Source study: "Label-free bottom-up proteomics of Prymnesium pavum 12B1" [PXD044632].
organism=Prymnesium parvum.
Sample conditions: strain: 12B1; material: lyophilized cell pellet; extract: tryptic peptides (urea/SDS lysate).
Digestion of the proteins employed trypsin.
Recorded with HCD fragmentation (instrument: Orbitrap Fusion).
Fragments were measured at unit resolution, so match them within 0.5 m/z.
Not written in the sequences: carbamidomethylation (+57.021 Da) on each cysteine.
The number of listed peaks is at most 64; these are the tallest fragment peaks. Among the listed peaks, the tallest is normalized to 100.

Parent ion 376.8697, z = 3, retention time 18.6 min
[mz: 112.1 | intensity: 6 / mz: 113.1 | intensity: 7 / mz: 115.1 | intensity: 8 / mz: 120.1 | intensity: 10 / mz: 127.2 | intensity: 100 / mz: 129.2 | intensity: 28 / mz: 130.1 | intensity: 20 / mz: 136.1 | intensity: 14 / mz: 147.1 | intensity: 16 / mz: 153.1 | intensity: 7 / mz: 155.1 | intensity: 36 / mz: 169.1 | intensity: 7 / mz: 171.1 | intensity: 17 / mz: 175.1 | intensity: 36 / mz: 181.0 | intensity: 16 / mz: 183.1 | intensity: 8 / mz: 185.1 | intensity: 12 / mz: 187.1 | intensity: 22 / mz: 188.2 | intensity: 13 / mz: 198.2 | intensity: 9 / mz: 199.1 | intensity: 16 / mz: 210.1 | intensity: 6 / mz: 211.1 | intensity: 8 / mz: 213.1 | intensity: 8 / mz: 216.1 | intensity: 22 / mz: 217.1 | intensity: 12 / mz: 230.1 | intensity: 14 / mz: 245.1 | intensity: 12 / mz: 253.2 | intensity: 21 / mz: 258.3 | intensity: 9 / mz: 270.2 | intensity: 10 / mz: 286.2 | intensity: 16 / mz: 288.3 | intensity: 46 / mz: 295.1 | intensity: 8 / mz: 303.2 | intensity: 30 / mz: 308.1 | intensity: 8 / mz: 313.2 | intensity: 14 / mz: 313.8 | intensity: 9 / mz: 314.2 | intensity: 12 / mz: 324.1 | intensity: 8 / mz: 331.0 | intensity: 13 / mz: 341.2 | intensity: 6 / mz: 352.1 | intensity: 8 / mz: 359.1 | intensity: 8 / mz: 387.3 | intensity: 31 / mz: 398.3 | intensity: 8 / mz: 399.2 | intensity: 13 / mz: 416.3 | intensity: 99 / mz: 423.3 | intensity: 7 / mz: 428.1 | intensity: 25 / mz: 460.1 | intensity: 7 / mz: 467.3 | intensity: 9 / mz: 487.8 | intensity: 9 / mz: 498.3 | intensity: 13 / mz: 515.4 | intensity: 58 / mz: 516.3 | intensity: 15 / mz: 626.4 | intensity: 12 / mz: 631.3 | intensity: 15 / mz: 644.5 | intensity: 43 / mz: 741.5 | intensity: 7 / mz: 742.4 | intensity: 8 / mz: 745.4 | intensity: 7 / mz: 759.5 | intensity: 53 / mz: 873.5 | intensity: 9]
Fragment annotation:
m/z 147.1: y1 +K
m/z 303.2: y2 +R
m/z 416.3: y3 +L
m/z 515.4: y4 +V
m/z 258.3: y4++
m/z 644.5: y5 +E
m/z 759.5: y6 +D
m/z 873.5: y7 +N
m/z 487.8: y8++ +T
m/z 155.1: b2 +GP
m/z 398.3: y3-H2O
m/z 399.2: y3-NH3
m/z 498.3: y4-NH3
m/z 626.4: y5-H2O
m/z 741.5: y6-H2O
m/z 742.4: y6-NH3
m/z 352.1: b4-H2O
m/z 127.2: a2
m/z 516.3: y4 iso1
Proposed peptides:
1. GPTNDEVLRK: 0.99
Modifications: none
Elemental formula: C47H81N15O17
Theoretical neutral mass: 1127.5935 Da
Protein: Uncharacterized protein (AB1Y20_009391, A0AB34K3Q1)
Location: 245-254
Protein's organism: Prymnesium parvum
Order not shown by the fragments: G1-P2